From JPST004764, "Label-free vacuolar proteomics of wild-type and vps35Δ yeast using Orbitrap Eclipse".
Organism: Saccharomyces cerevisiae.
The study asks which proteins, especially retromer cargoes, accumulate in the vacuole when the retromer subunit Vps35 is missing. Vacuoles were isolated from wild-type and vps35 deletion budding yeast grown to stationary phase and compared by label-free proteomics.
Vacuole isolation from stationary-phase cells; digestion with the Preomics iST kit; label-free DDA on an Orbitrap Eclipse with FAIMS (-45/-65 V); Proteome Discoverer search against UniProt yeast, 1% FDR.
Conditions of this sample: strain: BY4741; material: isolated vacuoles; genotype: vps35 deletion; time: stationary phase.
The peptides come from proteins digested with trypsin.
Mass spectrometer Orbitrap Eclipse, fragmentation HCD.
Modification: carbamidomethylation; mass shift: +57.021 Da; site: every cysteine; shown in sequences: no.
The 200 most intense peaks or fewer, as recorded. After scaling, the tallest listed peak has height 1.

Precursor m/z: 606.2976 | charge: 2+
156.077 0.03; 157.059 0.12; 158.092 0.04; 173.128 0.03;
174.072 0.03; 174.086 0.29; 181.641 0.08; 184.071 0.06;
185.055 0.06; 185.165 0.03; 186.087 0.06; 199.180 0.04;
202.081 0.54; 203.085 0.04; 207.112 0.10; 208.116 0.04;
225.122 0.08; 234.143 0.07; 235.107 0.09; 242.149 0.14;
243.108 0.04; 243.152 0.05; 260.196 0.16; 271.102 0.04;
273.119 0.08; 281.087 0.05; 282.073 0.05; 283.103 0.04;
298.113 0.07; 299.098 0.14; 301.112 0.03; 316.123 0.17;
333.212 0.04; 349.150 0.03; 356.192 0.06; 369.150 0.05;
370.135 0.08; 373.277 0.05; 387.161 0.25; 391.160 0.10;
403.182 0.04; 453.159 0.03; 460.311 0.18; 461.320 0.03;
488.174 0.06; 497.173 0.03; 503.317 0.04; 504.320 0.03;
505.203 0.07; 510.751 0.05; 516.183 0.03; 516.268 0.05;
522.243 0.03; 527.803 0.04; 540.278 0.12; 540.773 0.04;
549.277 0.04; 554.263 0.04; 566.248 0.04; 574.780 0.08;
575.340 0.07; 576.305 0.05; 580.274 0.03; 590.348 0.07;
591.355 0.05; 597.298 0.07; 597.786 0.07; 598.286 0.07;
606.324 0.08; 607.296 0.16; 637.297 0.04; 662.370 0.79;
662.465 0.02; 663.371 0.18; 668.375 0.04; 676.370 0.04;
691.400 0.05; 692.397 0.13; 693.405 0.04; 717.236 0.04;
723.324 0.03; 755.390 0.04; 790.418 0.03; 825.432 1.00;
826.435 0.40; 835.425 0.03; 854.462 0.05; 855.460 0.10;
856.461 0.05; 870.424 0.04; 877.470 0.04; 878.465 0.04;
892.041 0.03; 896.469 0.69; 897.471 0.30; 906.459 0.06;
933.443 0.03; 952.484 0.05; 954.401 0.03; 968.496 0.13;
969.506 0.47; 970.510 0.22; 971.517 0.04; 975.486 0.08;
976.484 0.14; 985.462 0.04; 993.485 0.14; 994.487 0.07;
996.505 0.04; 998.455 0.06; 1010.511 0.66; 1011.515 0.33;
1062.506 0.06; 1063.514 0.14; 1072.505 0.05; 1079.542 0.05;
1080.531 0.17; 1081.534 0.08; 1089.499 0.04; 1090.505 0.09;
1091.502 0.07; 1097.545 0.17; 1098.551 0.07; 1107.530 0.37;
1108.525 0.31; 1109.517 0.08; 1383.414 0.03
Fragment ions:
mz,ion
825.432,y7
662.370,y6
896.469,y8
1010.511,y9
202.081,b2
826.435,y7 isotope
1011.515,y9 isotope
897.471,y8 isotope
174.086,a2
387.161,b4
460.311,y4
663.371,y6 isotope
1097.545,y10
316.123,b3
260.196,y2
993.485,y9-NH3
299.098,b3-NH3
207.112,int. AY-CO
235.107,int. AY
370.135,b4-NH3
273.119,int. SNA
994.487,y9-NH3 isotope
598.286,parent-NH3^2+ isotope
597.786,parent-NH3^2+
575.340,y5
298.113,b3-H2O
1098.551,y10 isotope
184.071,b2-H2O
185.055,b2-NH3
186.087,int. NA
1079.542,y10-H2O
369.150,b4-H2O
373.277,y3
549.277,y10^2+
203.085,b2 isotope
158.092,int. NA-CO
403.182,int. SDSL
453.159,int. YSDS
349.150,int. NAY
First choice: NSNAYSDSLLK (0.99)
Mods: none; Chemical formula: C51H82N14O20; Precursor error: -1.9 ppm; Intensity explained: 55%; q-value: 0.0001; Protein: Protein IVY1 (IVY1, Q04934); Position in protein: 118-128; Taxon: Saccharomyces cerevisiae; Observed mass: 1210.581 Da; Order taken from the database: L10-K11